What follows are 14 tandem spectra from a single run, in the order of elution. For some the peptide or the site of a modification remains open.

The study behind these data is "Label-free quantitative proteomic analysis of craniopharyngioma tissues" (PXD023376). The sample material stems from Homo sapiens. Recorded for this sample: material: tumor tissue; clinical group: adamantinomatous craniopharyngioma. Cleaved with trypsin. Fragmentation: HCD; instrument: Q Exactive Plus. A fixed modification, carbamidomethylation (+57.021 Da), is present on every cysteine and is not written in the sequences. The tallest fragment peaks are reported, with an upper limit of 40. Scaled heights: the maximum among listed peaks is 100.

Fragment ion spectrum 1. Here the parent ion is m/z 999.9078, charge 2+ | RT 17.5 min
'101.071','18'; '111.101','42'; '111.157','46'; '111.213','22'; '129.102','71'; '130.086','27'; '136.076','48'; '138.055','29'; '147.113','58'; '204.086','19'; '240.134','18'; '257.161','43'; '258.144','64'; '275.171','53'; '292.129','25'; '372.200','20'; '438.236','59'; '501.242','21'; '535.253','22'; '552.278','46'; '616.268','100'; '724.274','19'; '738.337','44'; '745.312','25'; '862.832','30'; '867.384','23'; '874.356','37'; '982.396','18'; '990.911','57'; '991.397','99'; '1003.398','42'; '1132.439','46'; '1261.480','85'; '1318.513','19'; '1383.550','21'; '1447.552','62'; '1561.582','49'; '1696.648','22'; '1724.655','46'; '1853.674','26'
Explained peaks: {"imm(Q)": 101.07, "y1-H2O": 129.10, "y1-NH3": 130.09, "imm(Y)": 136.08, "y1": 147.11, "y2-H2O": 257.16, "y2-NH3": 258.14, "y2": 275.17, "YQ internal": 292.13, "b3": 372.20, "y3": 438.24, "b4": 501.24, "y4-NH3": 535.25, "y4": 552.28, "b5": 616.27, "b12^2": 724.27, "y6": 738.34, "b6": 745.31, "b14^2": 862.83, "y7": 867.38, "b7": 874.36, "precursor-H2O^2": 990.91, "precursor-NH3^2": 991.40, "b8": 1003.40, "b9": 1132.44, "b10": 1261.48, "b11": 1318.51, "y11": 1383.55, "b12": 1447.55, "b13": 1561.58, "a14": 1696.65, "b14": 1724.66}
First choice: SQREDEEEEEGENYQK (99%)
Modified residues: none
Protein match: Secretogranin-1 (CHGB, P05060)

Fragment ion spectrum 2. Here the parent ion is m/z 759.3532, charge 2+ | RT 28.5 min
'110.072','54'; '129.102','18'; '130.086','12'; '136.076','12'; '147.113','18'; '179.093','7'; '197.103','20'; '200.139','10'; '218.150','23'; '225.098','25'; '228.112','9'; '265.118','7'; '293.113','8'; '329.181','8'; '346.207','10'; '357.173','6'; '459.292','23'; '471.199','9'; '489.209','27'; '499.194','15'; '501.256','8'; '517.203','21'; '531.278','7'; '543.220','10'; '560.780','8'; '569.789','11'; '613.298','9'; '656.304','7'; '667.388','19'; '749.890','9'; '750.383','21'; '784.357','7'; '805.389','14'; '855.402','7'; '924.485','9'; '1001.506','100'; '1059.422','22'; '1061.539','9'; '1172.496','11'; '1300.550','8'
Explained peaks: {"imm(H)": 110.07, "y1-H2O": 129.10, "y1-NH3": 130.09, "imm(Y)": 136.08, "y1": 147.11, "SH-CO internal": 197.10, "y2-H2O": 200.14, "y2": 218.15, "SH internal": 225.10, "a2": 265.12, "b2": 293.11, "y3-NH3": 329.18, "y3": 346.21, "b6^2": 357.17, "y4": 459.29, "a4": 489.21, "b4-H2O": 499.19, "y9^2": 501.26, "b4": 517.20, "PVCAD internal": 543.22, "y10-H2O^2": 560.78, "y10^2": 569.79, "y11^2": 613.30, "PVCADL internal": 656.30, "y7": 805.39, "y9": 1001.51, "b9": 1059.42, "b10": 1172.50, "b11": 1300.55}
First choice: YESHPVCADLQAK (99%)
Modified residues: only the fixed ones
Protein match: MICOS complex subunit MIC19 (CHCHD3, Q9NX63)

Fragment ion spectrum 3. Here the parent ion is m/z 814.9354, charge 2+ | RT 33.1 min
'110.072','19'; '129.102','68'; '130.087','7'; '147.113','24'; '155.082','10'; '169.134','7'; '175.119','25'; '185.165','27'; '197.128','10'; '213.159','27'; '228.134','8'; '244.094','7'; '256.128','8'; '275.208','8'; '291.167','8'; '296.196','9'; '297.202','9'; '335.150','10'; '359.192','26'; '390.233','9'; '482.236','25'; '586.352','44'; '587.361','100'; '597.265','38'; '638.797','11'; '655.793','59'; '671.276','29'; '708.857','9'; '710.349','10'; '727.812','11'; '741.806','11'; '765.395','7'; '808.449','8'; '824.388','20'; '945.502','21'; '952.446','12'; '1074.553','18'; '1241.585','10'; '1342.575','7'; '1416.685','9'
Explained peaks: {"imm(H)": 110.07, "y1-H2O": 129.10, "y1-NH3": 130.09, "y1": 147.11, "a2": 185.17, "b2": 213.16, "y2": 275.21, "y11^2": 708.86, "y12^2": 765.40, "y6": 808.45, "y7": 945.50, "y8": 1074.55, "b10": 1241.59, "y11": 1416.69}
First choice: VLENVEHYQELKK (99%)
Modified residues: none
Protein match: Alpha-1,3/1,6-mannosyltransferase ALG2 (ALG2, Q9H553)

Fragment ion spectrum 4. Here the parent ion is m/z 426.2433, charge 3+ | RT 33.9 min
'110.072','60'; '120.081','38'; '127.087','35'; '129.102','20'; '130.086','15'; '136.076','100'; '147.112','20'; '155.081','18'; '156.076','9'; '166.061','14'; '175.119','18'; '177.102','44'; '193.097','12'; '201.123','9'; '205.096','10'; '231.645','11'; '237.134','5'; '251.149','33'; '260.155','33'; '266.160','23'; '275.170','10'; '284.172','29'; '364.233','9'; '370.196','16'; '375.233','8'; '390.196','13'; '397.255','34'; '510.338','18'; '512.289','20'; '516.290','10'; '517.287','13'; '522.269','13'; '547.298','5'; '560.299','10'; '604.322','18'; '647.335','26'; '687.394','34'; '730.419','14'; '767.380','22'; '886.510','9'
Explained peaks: {"imm(H)": 110.07, "a2": 127.09, "y1-H2O": 129.10, "y1-NH3": 130.09, "imm(Y)": 136.08, "y1": 147.11, "b2": 155.08, "VH internal": 237.13, "LH internal": 251.15, "y2-H2O": 266.16, "y2": 284.17, "ILH internal": 364.23, "y3": 397.26, "y4": 510.34, "y9^2": 512.29, "b6": 547.30, "b7": 604.32, "y6": 730.42, "b8": 767.38, "y8": 886.51}
First choice: GPVHGVGYILHK (99%)
Modified residues: none
Protein match: Immunoglobulin superfamily member 1 (IGSF1, Q8N6C5)

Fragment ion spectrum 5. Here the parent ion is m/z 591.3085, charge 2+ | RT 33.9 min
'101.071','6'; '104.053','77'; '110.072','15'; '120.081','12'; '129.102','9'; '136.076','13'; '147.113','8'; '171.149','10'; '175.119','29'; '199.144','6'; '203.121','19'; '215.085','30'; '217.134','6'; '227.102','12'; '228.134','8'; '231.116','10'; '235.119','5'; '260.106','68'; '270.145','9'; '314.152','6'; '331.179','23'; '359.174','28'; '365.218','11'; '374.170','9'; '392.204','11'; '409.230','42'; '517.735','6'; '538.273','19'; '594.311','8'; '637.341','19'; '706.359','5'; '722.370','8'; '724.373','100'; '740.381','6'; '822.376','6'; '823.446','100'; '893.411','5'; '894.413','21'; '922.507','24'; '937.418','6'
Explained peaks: {"a2": 101.07, "imm(M)": 104.05, "imm(H)": 110.07, "VV-CO internal": 171.15, "y1": 175.12, "VV internal": 199.14, "MV-CO internal": 203.12, "EP internal": 227.10, "MV internal": 231.12, "PH internal": 235.12, "b3": 260.11, "a4": 331.18, "b4": 359.17, "y3-NH3": 392.20, "y3": 409.23, "y4": 538.27, "y5": 637.34, "y6-H2O": 706.36, "y6": 724.37, "y7": 823.45, "y8": 922.51}
First choice: GAMVVSVEPHR (99%)
Modified residues: none
Protein match: RNA 2'-O-methyltransferase FBLL1 (FBLL1, A6NHQ2)

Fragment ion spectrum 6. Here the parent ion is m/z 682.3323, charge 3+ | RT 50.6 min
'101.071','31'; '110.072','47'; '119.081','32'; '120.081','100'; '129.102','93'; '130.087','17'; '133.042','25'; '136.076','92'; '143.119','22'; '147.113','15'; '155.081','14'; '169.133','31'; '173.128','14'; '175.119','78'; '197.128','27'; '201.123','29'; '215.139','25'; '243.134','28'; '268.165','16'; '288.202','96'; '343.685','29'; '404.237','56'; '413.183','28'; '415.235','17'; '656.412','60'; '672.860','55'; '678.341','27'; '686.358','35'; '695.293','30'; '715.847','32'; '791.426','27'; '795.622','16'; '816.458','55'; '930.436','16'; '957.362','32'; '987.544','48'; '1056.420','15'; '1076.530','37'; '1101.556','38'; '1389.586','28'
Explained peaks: {"imm(F)": 120.08, "y1-H2O": 129.10, "y1-NH3": 130.09, "imm(C(cam))": 133.04, "imm(Y)": 136.08, "y1": 147.11, "PGI internal": 268.17, "y5^2": 343.69, "PGIF internal": 415.24, "b6": 656.41, "y5": 686.36, "y11^2": 695.29, "y7": 930.44, "y11": 1389.59}
First choice: KPGIFIPSCDEDGYYRK (90%)
Modified residues: only the fixed ones
Protein match: Testican-2 (SPOCK2, Q92563)

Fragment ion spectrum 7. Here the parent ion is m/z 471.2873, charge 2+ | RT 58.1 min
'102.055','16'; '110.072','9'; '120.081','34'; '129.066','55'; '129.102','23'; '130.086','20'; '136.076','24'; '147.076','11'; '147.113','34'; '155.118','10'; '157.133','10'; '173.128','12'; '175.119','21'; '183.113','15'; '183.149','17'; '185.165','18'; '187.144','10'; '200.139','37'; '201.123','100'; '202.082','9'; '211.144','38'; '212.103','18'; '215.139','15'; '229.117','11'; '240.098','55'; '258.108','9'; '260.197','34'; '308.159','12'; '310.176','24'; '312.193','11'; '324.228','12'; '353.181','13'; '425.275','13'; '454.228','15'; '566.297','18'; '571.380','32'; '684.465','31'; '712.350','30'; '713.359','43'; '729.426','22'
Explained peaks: {"a1": 102.06, "y1-H2O": 129.10, "y1-NH3": 130.09, "y1": 147.11, "b2-H2O": 240.10, "b2": 258.11, "y2": 260.20, "LTP internal": 312.19, "PLI internal": 324.23, "b3-H2O": 353.18, "LTPL internal": 425.28, "b4-H2O": 454.23, "y5": 571.38, "y6": 684.47}
First choice: EQLTPLIK (75%)

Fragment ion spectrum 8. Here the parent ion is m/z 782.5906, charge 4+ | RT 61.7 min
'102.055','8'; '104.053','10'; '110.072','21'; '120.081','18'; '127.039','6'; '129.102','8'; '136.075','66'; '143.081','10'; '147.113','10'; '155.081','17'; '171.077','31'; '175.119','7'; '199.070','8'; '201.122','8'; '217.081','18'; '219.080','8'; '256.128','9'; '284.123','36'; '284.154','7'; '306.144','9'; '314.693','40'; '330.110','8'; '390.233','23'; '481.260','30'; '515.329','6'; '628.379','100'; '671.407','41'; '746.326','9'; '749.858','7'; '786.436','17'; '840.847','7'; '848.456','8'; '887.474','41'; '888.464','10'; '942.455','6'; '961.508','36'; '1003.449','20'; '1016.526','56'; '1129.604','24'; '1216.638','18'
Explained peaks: no ion series assigned
First choice: unknown

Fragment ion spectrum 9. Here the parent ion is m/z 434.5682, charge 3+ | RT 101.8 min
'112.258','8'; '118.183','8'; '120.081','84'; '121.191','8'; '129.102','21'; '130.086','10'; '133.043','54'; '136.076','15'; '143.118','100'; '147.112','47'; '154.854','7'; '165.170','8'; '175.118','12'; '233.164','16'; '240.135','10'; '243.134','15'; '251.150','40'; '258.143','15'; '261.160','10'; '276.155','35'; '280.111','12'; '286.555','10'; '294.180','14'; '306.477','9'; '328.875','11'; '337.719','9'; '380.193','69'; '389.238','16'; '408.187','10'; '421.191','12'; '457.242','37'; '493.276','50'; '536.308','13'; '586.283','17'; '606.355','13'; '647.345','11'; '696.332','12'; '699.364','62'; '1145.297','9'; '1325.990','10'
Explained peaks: {"imm(F)": 120.08, "y1-H2O": 129.10, "y1-NH3": 130.09, "imm(C(cam))": 133.04, "y1": 147.11, "FL-CO internal": 233.16, "EL internal": 243.13, "b2": 251.15, "y2-H2O": 258.14, "FL internal": 261.16, "y2": 276.16, "b3": 380.19, "y3": 389.24, "LCF internal": 421.19, "b4": 493.28, "y4": 536.31, "b5": 606.36, "y5": 696.33}
First choice: LHELLCFLEK (99%)
Modified residues: only the fixed ones
Protein match: Inositol 1,4,5-trisphosphate receptor-interacting protein (ITPRIP, Q8IWB1)

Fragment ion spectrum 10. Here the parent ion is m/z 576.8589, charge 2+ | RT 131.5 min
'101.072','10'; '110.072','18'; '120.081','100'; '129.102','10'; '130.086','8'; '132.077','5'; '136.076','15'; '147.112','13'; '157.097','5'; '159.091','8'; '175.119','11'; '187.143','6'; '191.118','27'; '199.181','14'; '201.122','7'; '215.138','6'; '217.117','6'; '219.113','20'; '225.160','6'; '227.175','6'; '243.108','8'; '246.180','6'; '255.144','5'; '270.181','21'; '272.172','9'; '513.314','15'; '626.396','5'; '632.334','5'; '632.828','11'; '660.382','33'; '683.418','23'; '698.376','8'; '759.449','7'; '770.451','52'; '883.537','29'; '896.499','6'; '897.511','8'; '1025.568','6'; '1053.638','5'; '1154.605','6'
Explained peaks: {"a2": 129.10, "b2": 157.10, "y1": 175.12, "y2-NH3": 255.14, "b3": 270.18, "y2": 272.17, "y5": 513.31, "y6": 626.40, "y7": 683.42, "y8": 770.45, "y9": 883.54, "y11": 1053.64}
First choice: VGILSGLGALPR (99%)
Modified residues: none
Protein match: FRAS1-related extracellular matrix protein 2 (FREM2, Q5SZK8)

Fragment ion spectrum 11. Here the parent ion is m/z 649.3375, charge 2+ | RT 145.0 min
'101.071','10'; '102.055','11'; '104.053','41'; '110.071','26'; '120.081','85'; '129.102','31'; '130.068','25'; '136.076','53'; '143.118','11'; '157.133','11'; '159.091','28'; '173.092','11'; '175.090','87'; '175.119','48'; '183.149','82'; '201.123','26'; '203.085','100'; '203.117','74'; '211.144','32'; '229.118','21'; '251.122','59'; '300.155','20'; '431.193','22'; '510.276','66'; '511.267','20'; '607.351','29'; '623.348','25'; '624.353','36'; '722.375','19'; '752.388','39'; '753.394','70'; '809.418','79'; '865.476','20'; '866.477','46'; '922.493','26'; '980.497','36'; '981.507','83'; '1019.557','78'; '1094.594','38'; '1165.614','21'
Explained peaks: {"imm(M)": 104.05, "imm(F)": 120.08, "imm(Y)": 136.08, "y1": 175.12, "a2": 251.12, "y9^2": 510.28, "y5": 607.35, "y6": 722.38, "y7": 809.42, "y8": 922.49, "y9": 1019.56}
First choice: FMPLSDVLYGR (99%)
Modified residues: none
Protein match: ADP-ribosyl cyclase/cyclic ADP-ribose hydrolase 2 (BST1, Q10588)

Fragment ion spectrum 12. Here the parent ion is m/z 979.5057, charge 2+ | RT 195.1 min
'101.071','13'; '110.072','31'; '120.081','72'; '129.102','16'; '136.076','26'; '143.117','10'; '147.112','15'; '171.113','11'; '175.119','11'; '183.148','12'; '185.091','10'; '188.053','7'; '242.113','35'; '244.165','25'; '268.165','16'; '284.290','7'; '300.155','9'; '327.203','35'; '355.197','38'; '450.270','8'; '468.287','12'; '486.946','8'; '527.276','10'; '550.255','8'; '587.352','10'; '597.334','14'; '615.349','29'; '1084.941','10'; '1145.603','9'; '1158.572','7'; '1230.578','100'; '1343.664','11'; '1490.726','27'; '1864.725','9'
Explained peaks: {"imm(F)": 120.08, "y1-H2O": 129.10, "imm(Y)": 136.08, "GI-CO internal": 143.12, "y1": 147.11, "GI internal": 171.11, "b2": 185.09, "b3": 242.11, "PGI internal": 268.17, "a4": 327.20, "b4": 355.20, "b5-H2O": 450.27, "b5": 468.29, "y5": 550.26, "a6": 587.35, "b6-H2O": 597.33, "b6": 615.35, "y11": 1230.58, "y12": 1343.66, "y13": 1490.73}
First choice: SPGIIFIPGYLSYMNGTK (90%)
Modified residues: none
Protein match: Palmitoyl-protein thioesterase ABHD10, mitochondrial (ABHD10, Q9NUJ1)

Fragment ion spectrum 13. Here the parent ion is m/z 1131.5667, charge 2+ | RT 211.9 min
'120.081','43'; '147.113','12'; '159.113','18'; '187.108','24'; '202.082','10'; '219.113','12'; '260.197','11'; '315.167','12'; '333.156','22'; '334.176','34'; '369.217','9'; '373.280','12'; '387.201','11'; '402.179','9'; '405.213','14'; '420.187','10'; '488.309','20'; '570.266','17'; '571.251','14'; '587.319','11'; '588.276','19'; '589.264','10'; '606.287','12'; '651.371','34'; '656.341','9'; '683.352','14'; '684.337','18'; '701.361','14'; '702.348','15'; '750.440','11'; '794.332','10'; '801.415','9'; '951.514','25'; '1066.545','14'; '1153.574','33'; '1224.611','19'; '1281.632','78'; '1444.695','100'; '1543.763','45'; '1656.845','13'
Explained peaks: {"imm(F)": 120.08, "y1": 147.11, "a2": 159.11, "b2": 187.11, "NS internal": 202.08, "FA internal": 219.11, "y2": 260.20, "NSL internal": 315.17, "FAN internal": 333.16, "b3": 334.18, "y3": 373.28, "b4-H2O": 387.20, "b4": 405.21, "FANS internal": 420.19, "y4": 488.31, "b6-H2O": 588.28, "b6-NH3": 589.26, "b6": 606.29, "y5": 651.37, "b7-H2O": 701.36, "b7-NH3": 702.35, "y6": 750.44, "b8-NH3": 801.42, "y8": 951.51, "y9": 1066.55, "y10": 1153.57, "y11": 1224.61, "y12": 1281.63, "y13": 1444.70, "y14": 1543.76, "y15": 1656.85}
First choice: SVFANSLVYGASDSNVYDLLK (99%)
Modified residues: none
Protein match: Somatotropin (GH1, P01241)

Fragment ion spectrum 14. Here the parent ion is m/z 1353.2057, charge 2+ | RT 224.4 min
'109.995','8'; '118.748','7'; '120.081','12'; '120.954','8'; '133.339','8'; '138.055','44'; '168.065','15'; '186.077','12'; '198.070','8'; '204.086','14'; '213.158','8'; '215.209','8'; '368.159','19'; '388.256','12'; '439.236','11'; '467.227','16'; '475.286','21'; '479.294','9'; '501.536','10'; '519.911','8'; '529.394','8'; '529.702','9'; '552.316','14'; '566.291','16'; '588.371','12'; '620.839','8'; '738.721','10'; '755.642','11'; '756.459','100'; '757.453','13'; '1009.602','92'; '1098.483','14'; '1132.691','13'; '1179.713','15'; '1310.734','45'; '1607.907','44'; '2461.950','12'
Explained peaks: {"imm(F)": 120.08, "b2": 213.16, "GYF internal": 368.16, "y4": 388.26, "VGYF internal": 467.23, "y5": 475.29, "y6": 588.37, "y8": 756.46, "y11": 1009.60, "b10": 1098.48, "y13": 1179.71, "y14": 1310.73, "y17": 1607.91}
First choice: IVGYFVSGCDPSIMGIGPVPAISGALK (90%)
Modified residues: only the fixed ones
Protein match: 3-ketoacyl-CoA thiolase, mitochondrial (ACAA2, P42765)